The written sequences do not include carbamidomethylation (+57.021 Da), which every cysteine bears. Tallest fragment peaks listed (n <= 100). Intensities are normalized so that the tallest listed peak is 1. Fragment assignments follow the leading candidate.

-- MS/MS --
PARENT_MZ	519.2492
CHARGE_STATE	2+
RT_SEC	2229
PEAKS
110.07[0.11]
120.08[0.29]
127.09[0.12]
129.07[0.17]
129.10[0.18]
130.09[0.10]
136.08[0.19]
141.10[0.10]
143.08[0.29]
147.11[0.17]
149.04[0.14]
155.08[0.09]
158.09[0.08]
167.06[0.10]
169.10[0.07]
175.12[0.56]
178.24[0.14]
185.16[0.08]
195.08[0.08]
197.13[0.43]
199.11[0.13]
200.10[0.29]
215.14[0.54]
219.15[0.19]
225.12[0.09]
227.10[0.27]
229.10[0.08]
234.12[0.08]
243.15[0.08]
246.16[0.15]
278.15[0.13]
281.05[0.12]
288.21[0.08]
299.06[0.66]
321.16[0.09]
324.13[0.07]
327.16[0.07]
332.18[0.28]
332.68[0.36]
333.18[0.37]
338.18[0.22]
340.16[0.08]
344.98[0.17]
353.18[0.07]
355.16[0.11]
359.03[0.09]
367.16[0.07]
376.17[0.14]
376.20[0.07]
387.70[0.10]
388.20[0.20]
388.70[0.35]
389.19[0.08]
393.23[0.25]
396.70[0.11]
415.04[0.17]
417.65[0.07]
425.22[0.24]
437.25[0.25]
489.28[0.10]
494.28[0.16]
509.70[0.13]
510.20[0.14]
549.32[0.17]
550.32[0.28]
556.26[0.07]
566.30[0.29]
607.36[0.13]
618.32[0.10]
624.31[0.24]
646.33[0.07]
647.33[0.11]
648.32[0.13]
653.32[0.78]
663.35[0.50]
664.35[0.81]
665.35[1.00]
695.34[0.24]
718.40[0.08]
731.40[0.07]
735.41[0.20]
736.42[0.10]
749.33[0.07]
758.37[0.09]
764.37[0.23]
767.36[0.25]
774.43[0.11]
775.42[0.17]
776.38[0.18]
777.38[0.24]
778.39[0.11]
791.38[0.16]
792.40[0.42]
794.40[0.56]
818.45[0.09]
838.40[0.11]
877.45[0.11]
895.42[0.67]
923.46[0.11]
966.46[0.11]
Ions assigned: y(1)+ +K 147.11; y(2)+ +M 278.15; y(3)+ +F 425.22; y(4)+ +M 556.26; y(5)+ +P 653.32; y(5)++ 327.16; y(6)+ +N 767.36; y(7)+ +A 838.40; y(8)+ +G 895.42; y(9)+ +A 966.46; b(2)+ +AA 143.08; b(3)+ +G 200.10; y(1)-H2O+ 129.10; y(1)-NH3+ 130.09; imm F 120.08
What it could be: {"AAGANPMFMK": 0.99}
Modified residues: none; Formula: C45H72N12O12S2; Calculated monoisotopic mass: 1036.4834 Da; Mass error: +0.4 ppm; Intensity explained: 19%; Cleavages seen: 9 of 9; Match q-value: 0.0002; Measured neutral mass: 1036.484 Da; Specificity: one end was not made by the enzyme; Stretches of unproven order: none

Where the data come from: The sample was taken from Moorella thermoacetica ATCC 39073. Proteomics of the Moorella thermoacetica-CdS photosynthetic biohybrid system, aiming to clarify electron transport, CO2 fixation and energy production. Experimental condition: strain: ATCC 39073. Enzyme: trypsin. MS instrument: Orbitrap Fusion Lumos | fragmentation: HCD.